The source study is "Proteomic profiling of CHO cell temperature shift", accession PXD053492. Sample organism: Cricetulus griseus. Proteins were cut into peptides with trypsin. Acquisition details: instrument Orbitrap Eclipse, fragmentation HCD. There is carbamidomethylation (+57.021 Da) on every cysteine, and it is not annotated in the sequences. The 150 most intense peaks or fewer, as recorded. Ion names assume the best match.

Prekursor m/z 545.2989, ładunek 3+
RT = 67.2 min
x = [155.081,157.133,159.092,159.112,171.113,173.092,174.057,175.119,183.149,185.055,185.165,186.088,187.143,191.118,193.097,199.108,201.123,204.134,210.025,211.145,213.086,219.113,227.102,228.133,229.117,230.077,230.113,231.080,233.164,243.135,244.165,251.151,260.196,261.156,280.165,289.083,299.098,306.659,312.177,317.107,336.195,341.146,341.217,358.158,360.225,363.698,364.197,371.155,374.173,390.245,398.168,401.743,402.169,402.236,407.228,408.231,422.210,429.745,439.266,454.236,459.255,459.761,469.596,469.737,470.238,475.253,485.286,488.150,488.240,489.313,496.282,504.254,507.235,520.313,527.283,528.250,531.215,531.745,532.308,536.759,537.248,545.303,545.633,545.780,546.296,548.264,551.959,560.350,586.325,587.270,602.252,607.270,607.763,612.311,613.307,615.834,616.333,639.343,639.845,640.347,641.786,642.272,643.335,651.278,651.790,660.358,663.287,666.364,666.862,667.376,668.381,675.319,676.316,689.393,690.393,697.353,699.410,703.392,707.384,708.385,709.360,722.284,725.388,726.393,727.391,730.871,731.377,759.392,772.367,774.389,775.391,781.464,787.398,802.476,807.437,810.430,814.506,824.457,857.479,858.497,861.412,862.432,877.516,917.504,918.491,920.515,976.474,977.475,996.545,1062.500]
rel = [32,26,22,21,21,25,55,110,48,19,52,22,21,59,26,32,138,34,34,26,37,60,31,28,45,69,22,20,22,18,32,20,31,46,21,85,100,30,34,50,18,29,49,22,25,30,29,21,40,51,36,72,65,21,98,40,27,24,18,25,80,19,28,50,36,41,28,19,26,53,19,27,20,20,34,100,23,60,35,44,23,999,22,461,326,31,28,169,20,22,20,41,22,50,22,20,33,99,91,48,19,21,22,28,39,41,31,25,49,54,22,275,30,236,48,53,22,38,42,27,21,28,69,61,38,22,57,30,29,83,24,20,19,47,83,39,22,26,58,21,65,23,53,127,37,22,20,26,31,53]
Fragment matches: 201.123 is a2 | 204.134 is y2 | 229.117 is b2 | 261.156 is y3 | 306.659 is y6(2+) | 360.225 is y4 | 475.253 is y5 | 545.303 is precursor(3+) | 545.633 is precursor(3+) isotope | 612.311 is y6 | 639.343 is y12(2+) | 639.845 is y12(2+) isotope | 640.347 is y12(2+) 2nd isotope | 697.353 is b6 | 703.392 is y13(2+) | 707.384 is y7-18 | 708.385 is y7-18 isotope | 725.388 is y7 | 726.393 is y7 isotope | 727.391 is y7 2nd isotope | 807.437 is y8-17 | 810.430 is b7 | 824.457 is y8 | 920.515 is y9-17
Candidates, best first: {"DLKPENIVLHDVGGK": "99%"}
Modified residues: none; Molecular formula: C72H120N20O23; Theoretical neutral mass: 1632.8835 Da; Precursor mass error: -5.3 ppm; Backbone bonds with an ion: 10 of 14; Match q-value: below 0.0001